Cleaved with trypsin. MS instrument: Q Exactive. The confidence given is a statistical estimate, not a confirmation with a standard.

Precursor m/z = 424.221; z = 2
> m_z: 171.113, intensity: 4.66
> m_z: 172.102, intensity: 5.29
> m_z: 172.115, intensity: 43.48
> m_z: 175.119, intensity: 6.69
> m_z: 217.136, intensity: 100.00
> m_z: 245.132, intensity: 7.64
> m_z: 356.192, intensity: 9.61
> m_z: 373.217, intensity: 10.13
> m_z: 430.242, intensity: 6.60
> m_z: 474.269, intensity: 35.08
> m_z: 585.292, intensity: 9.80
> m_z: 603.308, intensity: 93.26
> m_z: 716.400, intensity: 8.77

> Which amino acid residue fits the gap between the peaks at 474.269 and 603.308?
The gap comes to 129.039. The residue that fits is glutamate (E), residue mass 129.043.

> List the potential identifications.
MIEALDR
Confidence in the match: 98%

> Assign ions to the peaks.
175.119	y1
217.136	a2
245.132	b2
474.269	y4
585.292	y5-H2O
603.308	y5
716.400	y6

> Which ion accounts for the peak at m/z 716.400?
m/z 716.400 is due to y6, that is, the last 6 residues (IEALDR), charge 1+.

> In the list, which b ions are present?
b2.

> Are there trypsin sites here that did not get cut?
None were missed.

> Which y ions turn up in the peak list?
y1, y4, y5 and y6.